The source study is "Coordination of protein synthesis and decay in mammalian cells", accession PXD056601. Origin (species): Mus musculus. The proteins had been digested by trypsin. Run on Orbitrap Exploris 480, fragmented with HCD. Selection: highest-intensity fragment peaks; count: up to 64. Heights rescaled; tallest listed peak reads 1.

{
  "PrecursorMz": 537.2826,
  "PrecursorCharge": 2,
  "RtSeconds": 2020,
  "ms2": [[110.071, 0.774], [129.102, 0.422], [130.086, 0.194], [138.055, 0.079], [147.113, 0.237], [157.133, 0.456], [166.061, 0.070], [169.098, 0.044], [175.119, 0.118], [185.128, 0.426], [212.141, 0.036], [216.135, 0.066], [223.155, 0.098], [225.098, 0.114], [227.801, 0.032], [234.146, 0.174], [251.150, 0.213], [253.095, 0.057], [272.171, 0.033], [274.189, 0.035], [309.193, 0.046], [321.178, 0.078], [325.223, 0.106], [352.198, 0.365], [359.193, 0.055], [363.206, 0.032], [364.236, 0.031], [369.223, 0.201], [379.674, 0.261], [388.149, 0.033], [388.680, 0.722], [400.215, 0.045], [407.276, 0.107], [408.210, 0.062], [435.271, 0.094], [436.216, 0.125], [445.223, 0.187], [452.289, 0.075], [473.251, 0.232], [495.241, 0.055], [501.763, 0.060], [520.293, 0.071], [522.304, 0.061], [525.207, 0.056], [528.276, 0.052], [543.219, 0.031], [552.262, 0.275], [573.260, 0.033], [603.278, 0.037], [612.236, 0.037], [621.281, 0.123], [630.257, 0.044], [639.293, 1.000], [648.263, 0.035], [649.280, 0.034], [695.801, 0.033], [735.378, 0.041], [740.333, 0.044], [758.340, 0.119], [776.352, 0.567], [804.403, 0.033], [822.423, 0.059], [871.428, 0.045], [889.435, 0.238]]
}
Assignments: 110.071 [imm(H)], 129.102 [y1-H2O], 130.086 [y1-NH3], 147.113 [y1], 157.133 [a2], 185.128 [b2], 216.135 [y2-H2O], 223.155 [internal LH-CO], 225.098 [internal HS], 234.146 [y2], 251.150 [internal LH], 321.178 [y3], 364.236 [internal LLH], 379.674 [y8-H2O 2+], 388.680 [y8 2+], 407.276 [a4], 408.210 [y4], 435.271 [b4], 436.216 [y9-H2O 2+], 445.223 [y9 2+], 495.241 [y5], 501.763 [y10 2+], 522.304 [b5], 528.276 [p-H2O 2+], 552.262 [y6], 621.281 [y7-H2O], 639.293 [y7], 735.378 [b8-H2O], 758.340 [y8-H2O], 776.352 [y8], 871.428 [y9-H2O], 889.435 [y9]
Proposed peptides:
#1 ALLHSGSSSSK: firm
Elemental formula: C44H76N14O17 | Calculated mass: 1072.5513 Da | Bond coverage: 10 of 10 | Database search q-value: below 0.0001 | Protein: Centrosomal protein of 170 kDa (Cep170, Q6A065) | Position in protein: 711-721 | Taxon: Mus musculus